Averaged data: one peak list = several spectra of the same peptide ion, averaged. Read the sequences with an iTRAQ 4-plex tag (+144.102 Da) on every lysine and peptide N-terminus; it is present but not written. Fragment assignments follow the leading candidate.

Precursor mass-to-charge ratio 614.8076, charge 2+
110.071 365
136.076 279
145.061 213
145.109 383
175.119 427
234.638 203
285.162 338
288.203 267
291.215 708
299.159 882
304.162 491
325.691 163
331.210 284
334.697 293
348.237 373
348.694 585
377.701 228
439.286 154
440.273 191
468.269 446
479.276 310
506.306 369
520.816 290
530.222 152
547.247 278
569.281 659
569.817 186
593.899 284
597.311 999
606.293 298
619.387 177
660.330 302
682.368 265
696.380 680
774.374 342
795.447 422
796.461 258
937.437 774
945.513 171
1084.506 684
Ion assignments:
m/z 175.12: y1 +R
m/z 304.16: y2 +E
m/z 547.25: y4 +NE
m/z 660.33: y5 +I
m/z 774.37: y6 +N
m/z 937.44: y7 +Y
m/z 569.28: b3 +FYN
m/z 682.37: b4 +I
m/z 530.22: y4-NH3
m/z 606.29: parent-NH3 2+
m/z 136.08: imm(Y)
m/z 145.11: whole tag
Assignment: FYNINEER (prob. 99%)
Modifications: only the fixed ones
Formula: C52[13C]3H81N14[15N]O17
Calculated mass: 1227.6006 Da
Intensity explained: 31%
Bonds covered: 6 of 7
Stretches of unproven order: N5-E6

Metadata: Taxon: Plasmodium falciparum. The fragmentation method was HCD.